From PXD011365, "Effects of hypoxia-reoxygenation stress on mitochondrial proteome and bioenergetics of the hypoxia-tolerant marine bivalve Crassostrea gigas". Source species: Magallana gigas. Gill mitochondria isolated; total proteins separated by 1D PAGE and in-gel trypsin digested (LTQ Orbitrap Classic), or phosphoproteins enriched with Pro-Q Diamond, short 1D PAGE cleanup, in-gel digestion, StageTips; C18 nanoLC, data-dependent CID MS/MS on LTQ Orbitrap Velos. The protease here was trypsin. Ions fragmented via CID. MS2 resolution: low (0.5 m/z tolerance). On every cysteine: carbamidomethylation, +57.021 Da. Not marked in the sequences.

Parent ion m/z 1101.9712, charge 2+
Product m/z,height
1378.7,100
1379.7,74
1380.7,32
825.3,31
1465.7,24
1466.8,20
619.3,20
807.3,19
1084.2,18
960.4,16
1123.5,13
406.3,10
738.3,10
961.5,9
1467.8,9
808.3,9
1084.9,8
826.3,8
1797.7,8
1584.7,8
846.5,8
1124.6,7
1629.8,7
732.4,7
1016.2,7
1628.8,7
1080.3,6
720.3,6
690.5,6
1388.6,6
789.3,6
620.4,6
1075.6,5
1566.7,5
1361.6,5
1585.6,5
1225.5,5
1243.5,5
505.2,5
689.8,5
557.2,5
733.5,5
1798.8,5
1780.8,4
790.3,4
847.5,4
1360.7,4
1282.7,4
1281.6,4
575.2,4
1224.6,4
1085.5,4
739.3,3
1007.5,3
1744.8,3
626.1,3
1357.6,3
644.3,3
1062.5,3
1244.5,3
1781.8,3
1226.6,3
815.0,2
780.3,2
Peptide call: GDTGEDYSPGSFNNINVTCR
Estimated confidence: 0.90
Could also be: none
Formula: C90H135N27O36S
Calculated mass: 2201.9284 Da
Explained intensity: 56%
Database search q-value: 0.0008
Residues the ladder does not order: G1-D2, T3-D6, S11-R20
Annotation:
557.2  b6-18
575.2  b6
689.8  y12(2+)
720.3  b7-18
738.3  b7
739.3  b7 13C
807.3  b8-18
808.3  b8-18 13C
815.0  y14(2+)
825.3  b8
826.3  b8 13C
1016.2  y18(2+)
1224.6  y10
1281.6  y11
1282.7  y11 13C
1360.7  y12-18
1361.6  y12-17
1378.7  y12
1379.7  y12 13C
1465.7  y13
1466.8  y13 13C
1628.8  y14
1629.8  y14 13C